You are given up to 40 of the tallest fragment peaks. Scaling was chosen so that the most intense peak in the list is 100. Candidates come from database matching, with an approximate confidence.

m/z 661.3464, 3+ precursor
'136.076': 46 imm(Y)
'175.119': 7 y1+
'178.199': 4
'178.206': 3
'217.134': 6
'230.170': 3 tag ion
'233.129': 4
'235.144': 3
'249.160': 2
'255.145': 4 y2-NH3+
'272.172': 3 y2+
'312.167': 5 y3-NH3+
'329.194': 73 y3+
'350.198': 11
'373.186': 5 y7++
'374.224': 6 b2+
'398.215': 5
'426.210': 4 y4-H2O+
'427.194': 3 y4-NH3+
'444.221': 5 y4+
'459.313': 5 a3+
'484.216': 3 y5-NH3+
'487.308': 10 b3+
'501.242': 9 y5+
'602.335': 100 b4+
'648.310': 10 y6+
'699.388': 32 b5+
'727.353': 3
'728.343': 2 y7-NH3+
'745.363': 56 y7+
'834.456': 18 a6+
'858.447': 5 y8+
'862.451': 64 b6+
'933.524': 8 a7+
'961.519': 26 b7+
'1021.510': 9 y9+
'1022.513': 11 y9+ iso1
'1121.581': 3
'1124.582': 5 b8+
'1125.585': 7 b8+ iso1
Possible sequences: {"(tmt)-GSIDPYVYLPFGN(deam)GPR": "very high"}
Mods: a TMT 6/10/11-plex tag on the N-terminus and deamidation on N13 | Chemical formula: C90[13C]4H137N20[15N]O26 | Calculated mass: 1981.0148 Da | Precursor mass error: +1.3 ppm | Explained intensity: 93% | Cleavages seen: 14 of 15

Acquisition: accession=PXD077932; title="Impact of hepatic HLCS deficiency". Sample: Mus musculus. The sample: run type: fraction series; material: liver; genotype: Hlcs floxed; time: 24 h fasted; tmt mix: eGFP-injected control and iCre-injected Hlcs liver knockout; fraction: 6. The proteins were cleaved with trypsin. For these measurements the instrument was Orbitrap Fusion Lumos and fragmentation was done by HCD.